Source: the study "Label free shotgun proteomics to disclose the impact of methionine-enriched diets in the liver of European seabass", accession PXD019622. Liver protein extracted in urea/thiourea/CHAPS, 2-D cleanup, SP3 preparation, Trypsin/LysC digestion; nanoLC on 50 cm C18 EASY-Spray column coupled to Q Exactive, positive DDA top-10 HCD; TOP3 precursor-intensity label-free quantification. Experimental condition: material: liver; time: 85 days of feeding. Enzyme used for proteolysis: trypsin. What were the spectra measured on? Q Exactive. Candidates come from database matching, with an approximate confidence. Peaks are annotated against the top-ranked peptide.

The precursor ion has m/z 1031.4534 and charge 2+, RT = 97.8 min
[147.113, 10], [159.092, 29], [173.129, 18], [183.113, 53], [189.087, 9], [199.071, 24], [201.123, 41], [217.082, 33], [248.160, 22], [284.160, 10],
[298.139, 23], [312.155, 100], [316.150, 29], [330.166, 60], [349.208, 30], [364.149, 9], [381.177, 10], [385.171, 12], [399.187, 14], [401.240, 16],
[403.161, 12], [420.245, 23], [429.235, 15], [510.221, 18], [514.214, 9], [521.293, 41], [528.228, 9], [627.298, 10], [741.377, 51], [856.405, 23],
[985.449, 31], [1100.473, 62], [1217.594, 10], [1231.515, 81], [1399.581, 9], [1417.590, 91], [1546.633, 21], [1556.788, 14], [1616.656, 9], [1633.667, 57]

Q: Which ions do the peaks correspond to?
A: y(1) +K = 147.113; y(2) +T = 248.160; y(3) +T = 349.208; y(4) +A = 420.245; y(5) +T = 521.293; y(7) +GY = 741.377; y(8) +D = 856.405; y(9) +E = 985.449; y(10) +D = 1100.473; y(11) +M = 1231.515; y(12) +W = 1417.590; y(13) +E = 1546.633; y(14) +S = 1633.667; b(2) +LS = 201.123; b(3) +E = 330.166; b(4) +V = 429.235; y(12)-H2O = 1399.581; y(14)-NH3 = 1616.656; b(2)-H2O = 183.113; b(3)-H2O = 312.155; b(6)-H2O = 627.298; a(2) = 173.129; a(4) = 401.240; int. SE-CO = 189.087; int. SE-H2O = 199.071; int. SE = 217.082; int. SEV-H2O = 298.139; int. SEV = 316.150; int. SEW = 403.161; imm. W = 159.092

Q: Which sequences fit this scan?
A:
  LSEVSEWMDEDGYTATTK - 0.99

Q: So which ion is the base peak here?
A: Assignment for m/z 312.155: b(3)-H2O, i.e. the first 3 residues (LSE), charge 1+ after loss of water.

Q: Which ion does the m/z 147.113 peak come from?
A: At m/z 147.113: y(1), corresponding to the last residue (K), charge 1+.